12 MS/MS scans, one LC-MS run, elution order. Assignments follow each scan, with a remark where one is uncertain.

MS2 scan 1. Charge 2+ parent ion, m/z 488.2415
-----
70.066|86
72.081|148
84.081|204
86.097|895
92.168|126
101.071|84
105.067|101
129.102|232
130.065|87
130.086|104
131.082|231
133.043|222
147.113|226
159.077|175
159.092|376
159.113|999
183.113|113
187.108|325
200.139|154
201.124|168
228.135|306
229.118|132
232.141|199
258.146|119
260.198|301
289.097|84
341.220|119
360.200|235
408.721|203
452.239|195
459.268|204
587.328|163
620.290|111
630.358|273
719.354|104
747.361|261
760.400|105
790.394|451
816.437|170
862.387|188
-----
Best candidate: LDC(+57.02)QVQGR, very high
Molecular formula: C38H66N14O14S
Annotated peaks:
-----
70.066|86 ?
72.081|148 imm. V
84.081|204 ?
86.097|895 imm. L/I
92.168|126 ?
101.071|84 imm. Q
105.067|101 ?
129.102|232 ?
130.065|87 ?
130.086|104 ?
131.082|231 ?
133.043|222 imm. C(cam)
147.113|226 ?
159.077|175 ?
159.092|376 ?
159.113|999 ?
183.113|113 ?
187.108|325 ?
200.139|154 ?
201.124|168 a2
228.135|306 ?
229.118|132 b2
232.141|199 y2
258.146|119 ?
260.198|301 ?
289.097|84 ?
341.220|119 ?
360.200|235 y3
408.721|203 ?
452.239|195 ?
459.268|204 y4
587.328|163 y5
620.290|111 ?
630.358|273 ?
719.354|104 ?
747.361|261 y6
760.400|105 ?
790.394|451 ?
816.437|170 ?
862.387|188 y7
-----

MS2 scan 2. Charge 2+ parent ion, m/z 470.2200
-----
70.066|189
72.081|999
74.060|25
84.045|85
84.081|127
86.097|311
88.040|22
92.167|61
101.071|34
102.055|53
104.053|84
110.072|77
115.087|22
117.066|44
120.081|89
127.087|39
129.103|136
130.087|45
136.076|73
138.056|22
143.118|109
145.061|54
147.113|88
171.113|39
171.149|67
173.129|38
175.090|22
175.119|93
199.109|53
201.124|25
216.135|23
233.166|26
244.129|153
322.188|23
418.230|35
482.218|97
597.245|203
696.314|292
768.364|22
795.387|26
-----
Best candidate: SGVVDC(+57.02)FR, very high
Molecular formula: C39H62N12O13S; Protein: Electrogenic aspartate/glutamate antiporter SLC25A12, mitochondrial (Slc25a12, Q8BH59)
Annotated peaks:
-----
70.066|189 ?
72.081|999 imm. V
74.060|25 ?
84.045|85 ?
84.081|127 ?
86.097|311 ?
88.040|22 imm. D
92.167|61 ?
101.071|34 ?
102.055|53 ?
104.053|84 ?
110.072|77 ?
115.087|22 ?
117.066|44 a2
120.081|89 imm. F
127.087|39 ?
129.103|136 ?
130.087|45 ?
136.076|73 ?
138.056|22 ?
143.118|109 ?
145.061|54 b2
147.113|88 ?
171.113|39 ?
171.149|67 ?
173.129|38 ?
175.090|22 ?
175.119|93 y1
199.109|53 ?
201.124|25 ?
216.135|23 a3
233.166|26 ?
244.129|153 b3
322.188|23 y2
418.230|35 ?
482.218|97 y3
597.245|203 y4
696.314|292 y5
768.364|22 ?
795.387|26 y6
-----

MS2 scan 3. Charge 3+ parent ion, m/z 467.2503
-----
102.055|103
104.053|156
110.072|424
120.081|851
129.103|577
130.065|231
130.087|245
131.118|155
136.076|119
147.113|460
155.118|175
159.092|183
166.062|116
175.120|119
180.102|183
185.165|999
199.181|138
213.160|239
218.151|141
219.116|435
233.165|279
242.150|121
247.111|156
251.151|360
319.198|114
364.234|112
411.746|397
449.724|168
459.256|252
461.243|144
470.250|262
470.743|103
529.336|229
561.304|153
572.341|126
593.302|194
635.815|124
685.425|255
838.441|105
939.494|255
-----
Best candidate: KMVEAMRFTSAK isolated at M+1, low; or LTVM(+15.99)TYLYQ(-17.03)IR, very low
Annotated peaks, assuming the first:
-----
102.055|103 imm. E
104.053|156 imm. M
110.072|424 ?
120.081|851 imm. F
129.103|577 y1-H2O
130.065|231 ?
130.087|245 y1-NH3
131.118|155 ?
136.076|119 ?
147.113|460 y1
155.118|175 ?
159.092|183 ?
166.062|116 ?
175.120|119 ?
180.102|183 ?
185.165|999 ?
199.181|138 ?
213.160|239 ?
218.151|141 y2
219.116|435 ?
233.165|279 ?
242.150|121 ?
247.111|156 ?
251.151|360 ?
319.198|114 ?
364.234|112 ?
411.746|397 ?
449.724|168 ?
459.256|252 ?
461.243|144 p-NH3^3
470.250|262 b4-H2O
470.743|103 ?
529.336|229 ?
561.304|153 ?
572.341|126 ?
593.302|194 ?
635.815|124 y11^2
685.425|255 ?
838.441|105 ?
939.494|255 ?
-----

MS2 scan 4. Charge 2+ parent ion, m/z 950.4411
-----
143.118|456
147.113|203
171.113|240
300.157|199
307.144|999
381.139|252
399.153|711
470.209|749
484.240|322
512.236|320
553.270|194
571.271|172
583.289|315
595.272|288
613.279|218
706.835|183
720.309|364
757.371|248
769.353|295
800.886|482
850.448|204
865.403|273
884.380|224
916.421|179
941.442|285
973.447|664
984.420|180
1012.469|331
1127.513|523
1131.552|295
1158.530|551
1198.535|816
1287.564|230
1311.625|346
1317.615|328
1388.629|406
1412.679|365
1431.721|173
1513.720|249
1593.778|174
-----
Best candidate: Q(-17.03)ETGITEGQGPVGEEEEK, very low
Annotated peaks:
-----
143.118|456 ?
147.113|203 y1
171.113|240 ?
300.157|199 ?
307.144|999 ?
381.139|252 b4-H2O
399.153|711 b4
470.209|749 ?
484.240|322 a5
512.236|320 b5
553.270|194 ?
571.271|172 ?
583.289|315 ?
595.272|288 b6-H2O
613.279|218 b6
706.835|183 ?
720.309|364 y6
757.371|248 ?
769.353|295 ?
800.886|482 ?
850.448|204 ?
865.403|273 ?
884.380|224 ?
916.421|179 y8
941.442|285 ?
973.447|664 y9
984.420|180 b10
1012.469|331 ?
1127.513|523 ?
1131.552|295 ?
1158.530|551 y11
1198.535|816 ?
1287.564|230 y12
1311.625|346 ?
1317.615|328 ?
1388.629|406 y13
1412.679|365 ?
1431.721|173 ?
1513.720|249 ?
1593.778|174 ?
-----

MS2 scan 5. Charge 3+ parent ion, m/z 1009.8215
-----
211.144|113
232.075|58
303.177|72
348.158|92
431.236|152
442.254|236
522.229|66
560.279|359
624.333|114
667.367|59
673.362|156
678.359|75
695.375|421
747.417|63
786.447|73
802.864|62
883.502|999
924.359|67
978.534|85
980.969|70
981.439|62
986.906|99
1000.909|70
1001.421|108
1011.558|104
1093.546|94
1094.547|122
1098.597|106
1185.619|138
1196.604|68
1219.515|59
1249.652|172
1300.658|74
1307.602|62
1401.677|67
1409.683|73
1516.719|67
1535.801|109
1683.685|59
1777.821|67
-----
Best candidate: LPPSTQAPSVN(+0.98)GVC(+57.02)TDTDSSQPLLEQQR isolated at M+1, high
Molecular formula: C125H204N36O49S; Protein: Spectrin beta chain (Sptbn2, Q68FG2)
Annotated peaks:
-----
211.144|113 b2
232.075|58 ?
303.177|72 y2
348.158|92 ?
431.236|152 y3
442.254|236 y7^2
522.229|66 ?
560.279|359 y4
624.333|114 b6
667.367|59 ?
673.362|156 y5
678.359|75 b7-NH3
695.375|421 b7
747.417|63 ?
786.447|73 y6
802.864|62 ?
883.502|999 y7
924.359|67 ?
978.534|85 b10
980.969|70 ?
981.439|62 ?
986.906|99 ?
1000.909|70 ?
1001.421|108 ?
1011.558|104 y8
1093.546|94 b11
1094.547|122 b11 isotope
1098.597|106 y9
1185.619|138 y10
1196.604|68 ?
1219.515|59 ?
1249.652|172 b13
1300.658|74 y11
1307.602|62 y24-H2O^2
1401.677|67 y12
1409.683|73 b14
1516.719|67 y13
1535.801|109 ?
1683.685|59 ?
1777.821|67 y15
-----

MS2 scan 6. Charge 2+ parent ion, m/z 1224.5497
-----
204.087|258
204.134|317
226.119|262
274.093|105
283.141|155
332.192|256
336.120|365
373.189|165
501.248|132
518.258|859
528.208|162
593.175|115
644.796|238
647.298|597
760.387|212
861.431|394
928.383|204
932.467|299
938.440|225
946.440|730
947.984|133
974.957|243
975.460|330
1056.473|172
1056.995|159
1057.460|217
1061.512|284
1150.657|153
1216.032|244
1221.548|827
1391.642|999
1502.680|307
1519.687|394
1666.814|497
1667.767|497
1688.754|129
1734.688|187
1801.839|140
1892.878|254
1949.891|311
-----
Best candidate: GYDYGPQFQGIC(+57.02)EATLEGEQGK isolated at M+1, moderate; or GYDYGPQFQ(+0.98)GIC(+57.02)EATLEGEQGK, very low
Protein: Fatty acid synthase (Fasn, P19096)
Annotated peaks, assuming the first:
-----
204.087|258 ?
204.134|317 y2
226.119|262 PQ internal
274.093|105 ?
283.141|155 GPQ internal
332.192|256 y3
336.120|365 b3
373.189|165 PQF internal
501.248|132 PQFQ internal
518.258|859 y5
528.208|162 ?
593.175|115 ?
644.796|238 ?
647.298|597 y6
760.387|212 y7
861.431|394 y8
928.383|204 b8
932.467|299 y9
938.440|225 ?
946.440|730 y17^2
947.984|133 ?
974.957|243 y18^2
975.460|330 y18^2 isotope
1056.473|172 ?
1056.995|159 ?
1057.460|217 ?
1061.512|284 y10
1150.657|153 ?
1216.032|244 ?
1221.548|827 y11
1391.642|999 y13
1502.680|307 y14-NH3
1519.687|394 y14
1666.814|497 ?
1667.767|497 ?
1688.754|129 ?
1734.688|187 ?
1801.839|140 ?
1892.878|254 ?
1949.891|311 ?
-----

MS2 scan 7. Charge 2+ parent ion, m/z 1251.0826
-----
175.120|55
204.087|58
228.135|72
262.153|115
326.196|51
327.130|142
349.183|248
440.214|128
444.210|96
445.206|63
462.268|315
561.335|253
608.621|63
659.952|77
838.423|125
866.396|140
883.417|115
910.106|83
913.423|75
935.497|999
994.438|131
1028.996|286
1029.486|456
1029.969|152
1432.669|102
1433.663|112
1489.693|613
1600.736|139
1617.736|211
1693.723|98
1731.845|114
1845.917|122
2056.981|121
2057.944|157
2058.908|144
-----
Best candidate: TDLNPDNLQ(-17.03)GGDDLDPNYVLSSR, very low
Annotated peaks:
-----
175.120|55 y1
204.087|58 ?
228.135|72 LN internal
262.153|115 y2
326.196|51 ?
327.130|142 NPD internal
349.183|248 y3
440.214|128 DLNP internal
444.210|96 b4
445.206|63 ?
462.268|315 y4
561.335|253 y5
608.621|63 ?
659.952|77 ?
838.423|125 ?
866.396|140 ?
883.417|115 b8
910.106|83 ?
913.423|75 ?
935.497|999 y8
994.438|131 b9
1028.996|286 ?
1029.486|456 y19^2
1029.969|152 ?
1432.669|102 y13-H2O
1433.663|112 y13-NH3
1489.693|613 y14-H2O
1600.736|139 y15-H2O
1617.736|211 ?
1693.723|98 ?
1731.845|114 y16
1845.917|122 ?
2056.981|121 ?
2057.944|157 y19
2058.908|144 ?
-----

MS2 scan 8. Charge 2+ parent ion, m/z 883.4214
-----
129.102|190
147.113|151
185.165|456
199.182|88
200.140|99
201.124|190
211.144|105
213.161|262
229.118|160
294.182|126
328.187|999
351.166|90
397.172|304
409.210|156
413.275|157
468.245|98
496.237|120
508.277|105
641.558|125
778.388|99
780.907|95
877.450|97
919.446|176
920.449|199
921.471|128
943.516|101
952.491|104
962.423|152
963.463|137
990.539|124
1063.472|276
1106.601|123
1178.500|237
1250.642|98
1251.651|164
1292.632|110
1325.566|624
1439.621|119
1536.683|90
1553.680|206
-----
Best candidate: VIDIFDTD(-18.01)GNGEVDFK, low; or VIDIFDTDGNGE(-18.01)VDFK, very low
Protein: Calcineurin subunit B type 1 (Ppp3r1, Q63810)
Annotated peaks, assuming the first:
-----
129.102|190 y1-H2O
147.113|151 y1
185.165|456 a2
199.182|88 ?
200.140|99 ?
201.124|190 ID-CO internal
211.144|105 ?
213.161|262 b2
229.118|160 ID internal
294.182|126 y2
328.187|999 b3
351.166|90 ?
397.172|304 ?
409.210|156 y3
413.275|157 ?
468.245|98 ?
496.237|120 ?
508.277|105 y4
641.558|125 ?
778.388|99 ?
780.907|95 ?
877.450|97 ?
919.446|176 ?
920.449|199 ?
921.471|128 ?
943.516|101 ?
952.491|104 ?
962.423|152 y9
963.463|137 ?
990.539|124 ?
1063.472|276 y10
1106.601|123 ?
1178.500|237 y11
1250.642|98 ?
1251.651|164 ?
1292.632|110 ?
1325.566|624 y12
1439.621|119 ?
1536.683|90 ?
1553.680|206 y14
-----

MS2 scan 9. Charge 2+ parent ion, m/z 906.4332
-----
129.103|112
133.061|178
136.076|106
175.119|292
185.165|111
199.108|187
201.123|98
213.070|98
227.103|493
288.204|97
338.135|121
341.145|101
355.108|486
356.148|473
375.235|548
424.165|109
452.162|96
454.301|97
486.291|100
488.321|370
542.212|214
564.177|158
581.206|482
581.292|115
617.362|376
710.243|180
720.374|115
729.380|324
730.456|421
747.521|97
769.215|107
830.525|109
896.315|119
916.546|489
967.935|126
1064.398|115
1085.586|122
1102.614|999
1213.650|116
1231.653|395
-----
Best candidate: C(+57.02)PN(-17.03)PEEGESVLELSLR, moderate
Annotated peaks:
-----
129.103|112 ?
133.061|178 ?
136.076|106 ?
175.119|292 y1
185.165|111 ?
199.108|187 PE-CO internal
201.123|98 LS internal
213.070|98 ?
227.103|493 PE internal
288.204|97 y2
338.135|121 PEE-H2O internal
341.145|101 ?
355.108|486 b3
356.148|473 PEE internal
375.235|548 y3
424.165|109 a4
452.162|96 b4
454.301|97 ?
486.291|100 ?
488.321|370 y4
542.212|214 PEEGE internal
564.177|158 b5-NH3
581.206|482 b5
581.292|115 ?
617.362|376 y5
710.243|180 b6
720.374|115 y13-H2O^2
729.380|324 y13^2
730.456|421 y6
747.521|97 ?
769.215|107 ?
830.525|109 ?
896.315|119 b8
916.546|489 y8
967.935|126 ?
1064.398|115 b10-H2O
1085.586|122 y10-NH3
1102.614|999 y10
1213.650|116 y11-H2O
1231.653|395 y11
-----

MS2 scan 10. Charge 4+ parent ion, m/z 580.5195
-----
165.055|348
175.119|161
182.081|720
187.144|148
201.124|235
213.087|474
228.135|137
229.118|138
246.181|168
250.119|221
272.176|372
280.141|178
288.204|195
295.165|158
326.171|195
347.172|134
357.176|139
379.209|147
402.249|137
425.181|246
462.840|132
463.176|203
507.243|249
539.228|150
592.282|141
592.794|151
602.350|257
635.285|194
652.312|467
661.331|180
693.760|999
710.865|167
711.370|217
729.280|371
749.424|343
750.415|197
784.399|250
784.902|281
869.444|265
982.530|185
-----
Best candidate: AAHVFFTDSC(+57.02)PDALFNELVK plus a calcium ion in place of two protons (+37.947 Da), site not determined, low
Annotated peaks:
-----
165.055|348 ?
175.119|161 ?
182.081|720 ?
187.144|148 ?
201.124|235 ?
213.087|474 ?
228.135|137 ?
229.118|138 ?
246.181|168 y2
250.119|221 ?
272.176|372 ?
280.141|178 b3
288.204|195 ?
295.165|158 ?
326.171|195 ?
347.172|134 ?
357.176|139 NEL internal
379.209|147 b4
402.249|137 ?
425.181|246 ?
462.840|132 ?
463.176|203 ?
507.243|249 ?
539.228|150 ?
592.282|141 y10^2
592.794|151 ?
602.350|257 y5
635.285|194 ?
652.312|467 ?
661.331|180 ?
693.760|999 b12^2
710.865|167 ?
711.370|217 ?
729.280|371 b13^2
749.424|343 y6
750.415|197 ?
784.399|250 ?
784.902|281 ?
869.444|265 ?
982.530|185 ?
-----

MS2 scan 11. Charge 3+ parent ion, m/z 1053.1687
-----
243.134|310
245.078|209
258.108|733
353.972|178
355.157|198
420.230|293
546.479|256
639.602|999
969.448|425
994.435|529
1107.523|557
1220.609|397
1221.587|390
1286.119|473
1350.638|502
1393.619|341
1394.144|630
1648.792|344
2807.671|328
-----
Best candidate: GAELSEENSEGGLHVDLAQ(+0.98)IIEAC(+57.02)DVC(+57.02)LK, low; or GAELSEEN(+0.98)SEGGLHVDLAQIIEAC(+57.02)DVC(+57.02)LK, very low
Annotated peaks, assuming the first:
-----
243.134|310 EL internal
245.078|209 ?
258.108|733 b3
353.972|178 ?
355.157|198 ?
420.230|293 y3
546.479|256 ?
639.602|999 ?
969.448|425 b19^2
994.435|529 y8
1107.523|557 y9
1220.609|397 y10
1221.587|390 y22^2
1286.119|473 y23^2
1350.638|502 y24^2
1393.619|341 ?
1394.144|630 y25^2
1648.792|344 y14
2807.671|328 ?
-----

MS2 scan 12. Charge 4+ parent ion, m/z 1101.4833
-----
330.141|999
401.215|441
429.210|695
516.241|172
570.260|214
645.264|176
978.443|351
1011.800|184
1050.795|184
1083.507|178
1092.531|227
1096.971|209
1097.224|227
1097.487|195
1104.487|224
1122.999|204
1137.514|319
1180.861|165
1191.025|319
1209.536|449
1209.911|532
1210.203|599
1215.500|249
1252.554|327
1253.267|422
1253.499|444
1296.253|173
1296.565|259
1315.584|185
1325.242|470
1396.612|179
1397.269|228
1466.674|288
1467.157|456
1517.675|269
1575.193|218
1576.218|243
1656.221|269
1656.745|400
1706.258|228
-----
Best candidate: SQNVSMESEVYDTPENIVHGSGSQ(+0.98)LFDHVAEC(+57.02)LGDFM(+15.99)EK, low; or SQNVSMESEVYDTPEN(+0.98)IVHGSGSQLFDHVAEC(+57.02)LGDFM(+15.99)EK, very low
Annotated peaks, assuming the first:
-----
330.141|999 b3
401.215|441 a4
429.210|695 b4
516.241|172 b5
570.260|214 y4
645.264|176 ?
978.443|351 y16^2
1011.800|184 ?
1050.795|184 ?
1083.507|178 ?
1092.531|227 ?
1096.971|209 p-H2O^4
1097.224|227 p-NH3^4
1097.487|195 ?
1104.487|224 ?
1122.999|204 ?
1137.514|319 ?
1180.861|165 y31^3
1191.025|319 y21^2
1209.536|449 ?
1209.911|532 ?
1210.203|599 ?
1215.500|249 y10
1252.554|327 ?
1253.267|422 ?
1253.499|444 ?
1296.253|173 ?
1296.565|259 y34^3
1315.584|185 ?
1325.242|470 ?
1396.612|179 y37^3
1397.269|228 ?
1466.674|288 ?
1467.157|456 y26^2
1517.675|269 y27^2
1575.193|218 y28^2
1576.218|243 ?
1656.221|269 ?
1656.745|400 y29^2
1706.258|228 y30^2
-----

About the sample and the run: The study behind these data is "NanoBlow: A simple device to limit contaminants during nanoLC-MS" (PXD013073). Derived from Mus musculus. Proteolysis was carried out with trypsin. Instrument and fragmentation method: Q Exactive, HCD.